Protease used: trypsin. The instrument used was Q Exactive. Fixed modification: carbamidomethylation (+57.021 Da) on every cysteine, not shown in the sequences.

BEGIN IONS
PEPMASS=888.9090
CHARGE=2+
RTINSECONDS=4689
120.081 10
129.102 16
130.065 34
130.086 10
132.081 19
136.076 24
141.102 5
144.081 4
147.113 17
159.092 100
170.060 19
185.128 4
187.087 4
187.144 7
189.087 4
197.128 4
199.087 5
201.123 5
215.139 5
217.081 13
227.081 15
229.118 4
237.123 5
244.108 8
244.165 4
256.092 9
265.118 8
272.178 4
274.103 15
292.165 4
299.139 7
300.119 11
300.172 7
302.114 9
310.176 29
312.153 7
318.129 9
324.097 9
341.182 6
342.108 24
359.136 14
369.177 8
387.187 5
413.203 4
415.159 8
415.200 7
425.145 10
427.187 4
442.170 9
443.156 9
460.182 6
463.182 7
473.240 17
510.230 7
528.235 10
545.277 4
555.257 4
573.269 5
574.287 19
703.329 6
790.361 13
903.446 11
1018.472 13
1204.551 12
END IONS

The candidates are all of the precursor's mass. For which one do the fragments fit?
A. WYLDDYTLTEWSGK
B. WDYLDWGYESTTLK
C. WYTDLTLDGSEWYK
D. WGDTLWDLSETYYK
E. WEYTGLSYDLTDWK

Candidate D: WGDTLWDLSETYYK. The matched b and y ions number 1 for A, 2 for B, 2 for C, 13 for D and 1 for E.

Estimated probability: 99%
Ion assignments: 129.102 -> y1-H2O; 130.086 -> y1-NH3; 136.076 -> immonium Y; 147.113 -> y1; 159.092 -> immonium W; 187.144 -> internal TL-CO; 189.087 -> internal DT-CO; 197.128 -> internal TL-H2O; 201.123 -> internal LS; 215.139 -> internal TL; 217.081 -> internal DT; 229.118 -> internal DL; 237.123 -> internal TY-CO; 244.108 -> b2; 256.092 -> internal GDT-H2O; 265.118 -> internal TY; 274.103 -> internal GDT; 292.165 -> y2-H2O; 300.119 -> internal SET-H2O; 300.172 -> internal LW; 302.114 -> internal WD; 310.176 -> y2; 318.129 -> internal SET; 359.136 -> b3; 387.187 -> internal GDTL; 415.200 -> internal LWD; 442.170 -> b4-H2O; 460.182 -> b4; 473.240 -> y3; 555.257 -> b5-H2O; 573.269 -> b5; 574.287 -> y4; 703.329 -> y5; 790.361 -> y6; 903.446 -> y7; 1018.472 -> y8; 1204.551 -> y9